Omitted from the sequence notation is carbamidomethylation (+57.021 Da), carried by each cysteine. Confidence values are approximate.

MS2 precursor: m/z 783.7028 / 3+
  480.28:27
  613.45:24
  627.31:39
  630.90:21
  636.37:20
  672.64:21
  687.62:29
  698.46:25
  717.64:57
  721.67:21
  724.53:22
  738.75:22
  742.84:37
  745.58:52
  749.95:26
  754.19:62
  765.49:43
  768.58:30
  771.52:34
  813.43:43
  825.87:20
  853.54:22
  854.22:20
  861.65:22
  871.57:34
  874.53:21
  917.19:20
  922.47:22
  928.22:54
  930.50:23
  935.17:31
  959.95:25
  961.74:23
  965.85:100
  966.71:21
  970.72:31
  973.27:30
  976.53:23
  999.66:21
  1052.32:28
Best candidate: YLDNHPVTGIDFYDAFAYAR isolated at M+1 - fairly confident
Elemental formula: C110H150N26O32 | Theoretical neutral mass: 2347.0909 Da | Explained intensity: 29% | From protein: Uncharacterized protein YfmG (yfmG, O34722) | Location: 290-309 | Organism: Bacillus subtilis | Precursor neutral mass: 2348.087 Da (M+1 peak)
Assigned peaks:
m/z 813.43: y7
m/z 627.31: y5
m/z 935.17: b16++
m/z 970.72: b17++
m/z 768.58: b13++
m/z 1052.32: b18++
m/z 480.28: y4
m/z 698.46: y6
m/z 613.45: b11++
m/z 976.53: y8
m/z 861.65: b15++
m/z 853.54: y15++
m/z 825.87: b14++

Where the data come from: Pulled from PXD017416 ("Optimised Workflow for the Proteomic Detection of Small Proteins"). The analysed material came from Bacillus subtilis subsp. subtilis str. 168. Sample conditions: strain: 168 trp+; material: cells (intracellular proteins); extract: Arg-C digest; method: LTQ Orbitrap Elite, CID. Fragmentation = CID. Fragment tolerance: 0.5 m/z.